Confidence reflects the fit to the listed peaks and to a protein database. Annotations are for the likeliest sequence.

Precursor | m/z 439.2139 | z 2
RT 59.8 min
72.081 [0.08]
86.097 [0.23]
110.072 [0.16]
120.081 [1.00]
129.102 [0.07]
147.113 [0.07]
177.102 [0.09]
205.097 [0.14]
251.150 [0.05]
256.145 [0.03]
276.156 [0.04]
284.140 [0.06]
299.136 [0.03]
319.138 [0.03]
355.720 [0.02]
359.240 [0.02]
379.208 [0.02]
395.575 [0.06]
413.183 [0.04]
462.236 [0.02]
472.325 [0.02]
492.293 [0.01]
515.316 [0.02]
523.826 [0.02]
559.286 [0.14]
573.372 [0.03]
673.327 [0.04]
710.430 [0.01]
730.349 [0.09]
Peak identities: 147.113 [y1] | 276.156 [y2] | 462.236 [y3] | 559.286 [y4] | 673.327 [y5] | 730.349 [y6] | 205.097 [b2] | 319.138 [b3] | 129.102 [y1-H2O] | 177.102 [a2] | 256.145 [PW-CO internal] | 284.140 [PW internal] | 413.183 [PWE internal] | 120.081 [immonium F]
Plausible peptides: {"FGNPWEK": "99%"}
Mass error: +0.3 ppm
Explained intensity: 71%
Measured neutral mass: 876.413 Da
Residues whose order the peaks leave open: none

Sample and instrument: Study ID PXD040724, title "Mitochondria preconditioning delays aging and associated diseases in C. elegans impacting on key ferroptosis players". Biological source: Caenorhabditis elegans. Conditions of this sample: material: whole worms; extract: tryptic digest of worm lysate. Proteins were digested with trypsin. Data acquired on Q Exactive.